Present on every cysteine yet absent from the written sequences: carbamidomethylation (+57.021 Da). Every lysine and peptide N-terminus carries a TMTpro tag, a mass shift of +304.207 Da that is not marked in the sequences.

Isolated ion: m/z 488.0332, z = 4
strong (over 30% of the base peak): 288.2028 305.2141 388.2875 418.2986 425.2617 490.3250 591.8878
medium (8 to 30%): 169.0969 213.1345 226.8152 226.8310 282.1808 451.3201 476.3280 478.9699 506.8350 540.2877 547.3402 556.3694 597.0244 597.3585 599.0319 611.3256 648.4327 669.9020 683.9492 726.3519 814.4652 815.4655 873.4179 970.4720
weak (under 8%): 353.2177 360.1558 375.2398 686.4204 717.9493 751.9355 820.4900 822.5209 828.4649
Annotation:
| m/z | ion |
|---|---|
| 213.1345 | y3^2 |
| 288.2028 | y2 |
| 305.2141 | cleaved tag |
| 360.1558 | internal PFD |
| 418.2986 | b1 |
| 425.2617 | y3 |
| 490.3250 | b3^2 |
| 540.2877 | y4 |
| 547.3402 | b2 |
| 611.3256 | y5 |
| 669.9020 | b6^2 |
| 726.3519 | y6 |
| 873.4179 | y7 |
| 970.4720 | y8 |
Candidate: LEKPFDADHLR
Confidence in the match: 99%
Also possible: n/a
Mods: only the fixed ones
Calculated monoisotopic mass: 1948.1027 Da
Share of listed intensity explained: 49%
Bond coverage: 9 of 10
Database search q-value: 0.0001
Protein match: Putative phosphate regulon protein (Bd2761, Q6MJL4)
Residues: 105-115
Protein's organism: Bdellovibrio bacteriovorus
Neutral mass: 1948.104 Da
Residues the ladder does not order: L10-R11

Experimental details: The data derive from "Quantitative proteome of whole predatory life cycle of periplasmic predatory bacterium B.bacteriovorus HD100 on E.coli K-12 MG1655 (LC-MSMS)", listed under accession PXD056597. Organism: Bdellovibrio bacteriovorus HD100. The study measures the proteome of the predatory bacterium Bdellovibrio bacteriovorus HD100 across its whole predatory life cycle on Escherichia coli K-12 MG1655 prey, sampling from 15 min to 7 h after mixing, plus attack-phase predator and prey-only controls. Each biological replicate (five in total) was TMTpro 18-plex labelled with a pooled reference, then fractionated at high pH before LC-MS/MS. Sample details: strain: HD100 and K-12 MG1655; material: cell pellet; genotype: wild type; medium: Ca/HEPES buffer. Digestion was done with trypsin. The mass spectrometer was Orbitrap Fusion Lumos.